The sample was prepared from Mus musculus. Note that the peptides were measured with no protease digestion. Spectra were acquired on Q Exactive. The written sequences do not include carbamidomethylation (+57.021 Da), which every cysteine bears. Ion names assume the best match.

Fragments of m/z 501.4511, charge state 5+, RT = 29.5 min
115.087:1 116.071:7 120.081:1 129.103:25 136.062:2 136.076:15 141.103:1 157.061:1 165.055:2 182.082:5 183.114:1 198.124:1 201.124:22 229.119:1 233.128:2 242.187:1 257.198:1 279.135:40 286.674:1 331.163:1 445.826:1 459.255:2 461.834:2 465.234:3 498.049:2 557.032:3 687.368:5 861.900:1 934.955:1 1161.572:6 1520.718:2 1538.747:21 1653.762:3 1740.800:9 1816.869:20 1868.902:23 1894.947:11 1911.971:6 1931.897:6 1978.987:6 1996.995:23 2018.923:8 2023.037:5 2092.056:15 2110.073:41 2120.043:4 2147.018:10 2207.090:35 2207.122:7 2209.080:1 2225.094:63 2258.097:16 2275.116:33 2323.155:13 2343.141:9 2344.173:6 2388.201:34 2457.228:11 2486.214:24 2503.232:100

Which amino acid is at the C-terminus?
Tyrosine, written Y.

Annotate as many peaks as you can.
y_1 +Y = 182.082, y_2 +P = 279.135, y_15 = 1816.869, y_16 +D = 1931.897, y_17 +S = 2018.923, y_18 +K = 2147.018, y_19 +K = 2275.116, y_20 +L = 2388.201, b_2 +DL = 229.119, b_5(2+) +KKS = 286.674, b_6 +D = 687.368, b_16 = 1894.947, b_17 +K = 2023.037, b_18 +S = 2110.073, b_19 +D = 2225.094, b_20(2+) +P = 1161.572, y_19-17 = 2258.097, b_18-18 = 2092.056, b_19-18 = 2207.090, a_2 = 201.124, parent-17(5+) = 498.049, parent = 2503.232, int(LK) = 242.187, int(KK) = 257.198, int(KSD) = 331.163, int(KKSD) = 459.255, imm. Y = 136.076

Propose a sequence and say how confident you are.
DLKKSDGTRTCARLYEKSDPY (confidence 0.99)

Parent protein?
Syncollin (Sycn, Q8VCK7), residues 28 to 48.

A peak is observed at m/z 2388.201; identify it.
m/z 2388.201 is identified as y_20, representing the last 20 residues (LKKSDGTRTCARLYEKSDPY), charge 1+.